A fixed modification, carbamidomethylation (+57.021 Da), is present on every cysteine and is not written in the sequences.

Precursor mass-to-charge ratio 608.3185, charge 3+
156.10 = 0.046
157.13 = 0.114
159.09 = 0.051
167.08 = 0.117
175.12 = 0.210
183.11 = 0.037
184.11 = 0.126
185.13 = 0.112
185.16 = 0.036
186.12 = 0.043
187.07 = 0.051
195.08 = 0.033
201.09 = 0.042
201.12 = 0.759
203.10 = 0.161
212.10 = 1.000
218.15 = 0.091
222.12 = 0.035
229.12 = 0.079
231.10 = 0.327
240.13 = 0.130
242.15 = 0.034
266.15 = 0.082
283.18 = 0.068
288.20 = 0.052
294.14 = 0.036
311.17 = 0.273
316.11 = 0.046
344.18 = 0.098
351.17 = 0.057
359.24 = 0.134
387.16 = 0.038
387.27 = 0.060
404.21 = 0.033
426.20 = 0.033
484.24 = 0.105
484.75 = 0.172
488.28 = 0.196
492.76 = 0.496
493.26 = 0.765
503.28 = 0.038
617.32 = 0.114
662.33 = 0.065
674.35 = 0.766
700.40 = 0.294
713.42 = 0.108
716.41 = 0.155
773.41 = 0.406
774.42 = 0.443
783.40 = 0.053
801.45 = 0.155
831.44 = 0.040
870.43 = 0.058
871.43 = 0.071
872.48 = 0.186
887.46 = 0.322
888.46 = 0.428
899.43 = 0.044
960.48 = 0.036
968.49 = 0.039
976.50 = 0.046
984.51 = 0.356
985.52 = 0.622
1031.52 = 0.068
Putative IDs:
  EKWEALTDHPLVGEAK (fairly confident, 90%)
Monoisotopic mass: 1821.9261 Da; Precursor mass error: +4.1 ppm; Observed mass: 1821.934 Da
Identified fragments:
  159.09 immonium W
  201.12 y2-NH3
  218.15 y2
  240.13 b2-H2O
  404.21 y4
  503.28 y5
  617.32 y12-NH3++
  713.42 y7
  783.40 y14++
Looks chimeric with: DIPNVGEEALR [z=2] - y1 175.12, b2 229.12, y2 288.20, y3 359.24, y4 488.28, y6 674.35, y7 773.41, y8 887.46, y9 984.51

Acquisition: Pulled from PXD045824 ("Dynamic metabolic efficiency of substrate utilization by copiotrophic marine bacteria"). Organisms in this study: Alteromonas macleodii and Ruegeria pomeroyi DSS-3. The sample: strain: DSS-3; material: cells; medium: acetate. The digest was prepared with trypsin. The experiment used Orbitrap Fusion as its mass spectrometer.